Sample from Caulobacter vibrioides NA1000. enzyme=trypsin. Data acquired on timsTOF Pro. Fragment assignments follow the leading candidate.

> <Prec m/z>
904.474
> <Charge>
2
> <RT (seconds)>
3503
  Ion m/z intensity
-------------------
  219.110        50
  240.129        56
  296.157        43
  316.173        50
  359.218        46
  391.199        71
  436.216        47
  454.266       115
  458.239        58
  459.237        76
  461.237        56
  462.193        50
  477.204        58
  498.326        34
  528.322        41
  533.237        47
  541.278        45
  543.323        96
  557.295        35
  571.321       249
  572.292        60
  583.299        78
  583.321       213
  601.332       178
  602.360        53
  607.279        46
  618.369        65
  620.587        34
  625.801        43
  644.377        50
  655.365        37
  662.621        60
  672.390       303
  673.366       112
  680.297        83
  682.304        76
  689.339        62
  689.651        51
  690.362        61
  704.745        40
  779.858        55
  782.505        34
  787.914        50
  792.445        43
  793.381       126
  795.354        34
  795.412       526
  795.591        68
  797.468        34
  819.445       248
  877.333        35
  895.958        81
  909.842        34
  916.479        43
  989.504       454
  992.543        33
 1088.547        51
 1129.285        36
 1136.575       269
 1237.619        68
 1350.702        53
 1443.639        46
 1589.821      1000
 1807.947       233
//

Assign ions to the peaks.
y15: 1589.821
y15^2: 795.412
y9: 989.504
y10: 1136.575
b6: 571.321
b8: 819.445
int(PAALTF): 601.332
y7: 793.381
int(PAALT): 454.266
y6: 680.297
prec-NH3^2: 895.958
y11: 1237.619
b5: 458.239
y12: 1350.702
b2: 219.110
y4: 462.193
y5: 533.237
b9: 916.479

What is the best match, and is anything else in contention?
FAPAALTFPVIFAGDDR
Conf.: 99%

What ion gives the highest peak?
The signal at m/z 1589.821 corresponds to y15, namely the last 15 residues (PAALTFPVIFAGDDR), charge 1+.

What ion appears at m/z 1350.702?
That's y12 at m/z 1350.702, in other words the last 12 residues (LTFPVIFAGDDR), charge 1+.